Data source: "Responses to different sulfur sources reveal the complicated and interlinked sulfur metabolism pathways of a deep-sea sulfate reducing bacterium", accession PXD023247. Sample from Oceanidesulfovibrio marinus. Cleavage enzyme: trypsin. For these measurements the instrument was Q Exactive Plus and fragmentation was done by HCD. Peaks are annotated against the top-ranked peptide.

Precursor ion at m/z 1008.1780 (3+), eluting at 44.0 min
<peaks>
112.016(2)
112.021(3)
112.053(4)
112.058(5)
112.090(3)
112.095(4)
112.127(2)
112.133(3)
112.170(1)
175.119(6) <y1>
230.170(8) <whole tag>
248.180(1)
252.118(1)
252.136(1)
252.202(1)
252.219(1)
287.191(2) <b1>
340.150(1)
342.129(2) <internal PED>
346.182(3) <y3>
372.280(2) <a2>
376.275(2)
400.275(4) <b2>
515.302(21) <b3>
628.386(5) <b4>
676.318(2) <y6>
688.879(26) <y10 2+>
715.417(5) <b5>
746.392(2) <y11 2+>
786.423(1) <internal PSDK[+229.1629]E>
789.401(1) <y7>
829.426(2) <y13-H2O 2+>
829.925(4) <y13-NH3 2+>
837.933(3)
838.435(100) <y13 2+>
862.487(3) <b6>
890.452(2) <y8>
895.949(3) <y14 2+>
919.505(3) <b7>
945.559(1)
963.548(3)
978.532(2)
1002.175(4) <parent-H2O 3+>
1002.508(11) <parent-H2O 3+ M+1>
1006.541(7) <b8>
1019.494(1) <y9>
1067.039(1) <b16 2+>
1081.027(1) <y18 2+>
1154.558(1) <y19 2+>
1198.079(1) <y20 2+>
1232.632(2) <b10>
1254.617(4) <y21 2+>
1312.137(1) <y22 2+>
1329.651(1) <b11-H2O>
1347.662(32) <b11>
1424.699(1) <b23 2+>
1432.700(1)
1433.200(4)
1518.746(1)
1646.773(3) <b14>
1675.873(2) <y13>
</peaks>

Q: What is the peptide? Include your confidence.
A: [+229.1629]-GIDLSFGSPEDPSDK[+229.1629]ETIC[+57.0215]GLGNR
Confidence in the match: very strong

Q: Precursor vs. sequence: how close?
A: Error +0.1 ppm vs. calculated m/z 1008.1779.

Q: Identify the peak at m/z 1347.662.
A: m/z 1347.662 is b11: the first 11 residues (GIDLSFGSPED), charge 1+.

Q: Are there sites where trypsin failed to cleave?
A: missed=1; after K15.